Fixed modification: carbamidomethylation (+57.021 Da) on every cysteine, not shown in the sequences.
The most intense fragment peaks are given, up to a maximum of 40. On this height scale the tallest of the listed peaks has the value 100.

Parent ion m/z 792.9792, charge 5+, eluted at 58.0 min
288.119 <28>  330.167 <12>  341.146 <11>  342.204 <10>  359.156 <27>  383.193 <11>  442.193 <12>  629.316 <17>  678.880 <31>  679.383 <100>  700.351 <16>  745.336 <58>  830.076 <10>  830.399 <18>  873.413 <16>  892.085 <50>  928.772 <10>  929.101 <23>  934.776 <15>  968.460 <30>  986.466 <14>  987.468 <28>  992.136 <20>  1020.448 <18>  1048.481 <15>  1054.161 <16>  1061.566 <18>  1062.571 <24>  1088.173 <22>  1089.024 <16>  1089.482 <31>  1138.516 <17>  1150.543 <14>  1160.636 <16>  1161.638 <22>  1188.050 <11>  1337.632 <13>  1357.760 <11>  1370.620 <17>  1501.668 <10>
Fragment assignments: 745.336 is y6, 1150.543 is y9 +YNK, 1370.620 is y11 +GY, 1501.668 is y12 +M, 1020.448 is y17++, 1138.516 is y19++ +VH, 1188.050 is y20++ +V, 830.076 is y21+++ +I, 1337.632 is y23++ +GE, 892.085 is y23+++, 934.776 is y24+++ +Q, 968.460 is y25+++ +T, 1054.161 is y28+++ +GEA, 342.204 is b3 +VEI, 629.316 is b6 +DTA, 700.351 is b7 +A, 987.468 is b10 +TGE, 992.136 is b28+++, 288.119 is internal-DTA, 330.167 is internal-IDT, 359.156 is internal-DTAA
Best hit: VEIDTAATGEATQGEIVVHGHNVMMGYYNKPEENEK
Reliability: 90%
Elemental formula: C169H262N46O60S2 | Calculated mass: 3959.8306 Da | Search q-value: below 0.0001 | Organism: Myxococcus xanthus | Order not shown by the fragments: V1-I3, D4-A6, G9-E10, G14-E15, V18-H19, G20-M24, G26-Y27, N29-K30, P31-K36

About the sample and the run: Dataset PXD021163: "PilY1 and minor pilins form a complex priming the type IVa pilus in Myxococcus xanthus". Sample: Myxococcus xanthus DK 1622. Conditions of this sample: strain: DK1622 derivative. Protein cleavage by trypsin. The mass spectrometer was Q Exactive.